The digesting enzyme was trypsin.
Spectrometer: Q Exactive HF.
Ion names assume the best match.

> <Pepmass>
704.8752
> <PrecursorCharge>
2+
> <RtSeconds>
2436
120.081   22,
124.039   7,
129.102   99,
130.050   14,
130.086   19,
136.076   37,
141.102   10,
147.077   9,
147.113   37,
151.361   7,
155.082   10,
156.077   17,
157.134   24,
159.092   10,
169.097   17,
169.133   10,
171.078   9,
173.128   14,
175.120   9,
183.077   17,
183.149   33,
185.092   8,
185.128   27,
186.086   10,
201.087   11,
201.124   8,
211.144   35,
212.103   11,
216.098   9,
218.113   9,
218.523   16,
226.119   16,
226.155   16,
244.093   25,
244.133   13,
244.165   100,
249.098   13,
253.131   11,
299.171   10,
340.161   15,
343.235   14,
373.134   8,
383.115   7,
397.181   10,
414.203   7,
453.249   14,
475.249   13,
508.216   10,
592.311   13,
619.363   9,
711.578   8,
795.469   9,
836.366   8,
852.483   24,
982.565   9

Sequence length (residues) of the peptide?
Residue count: 13.

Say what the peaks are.
| m/z | ion |
|---|---|
| 147.113 | y1 +K |
| 244.165 | y2 +P |
| 343.235 | y3 +V |
| 795.469 | y7 |
| 852.483 | y8 +G |
| 185.128 | b2 +LA |
| 299.171 | b3 +N |
| 129.102 | y1-H2O |
| 130.086 | y1-NH3 |
| 226.155 | y2-H2O |
| 157.134 | a2 |
| 340.161 | int. PNQ |
| 373.134 | int. NEE |
| 397.181 | int. GPNQ |

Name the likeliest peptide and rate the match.
LANEEGPNQLVPK - almost certain, 99%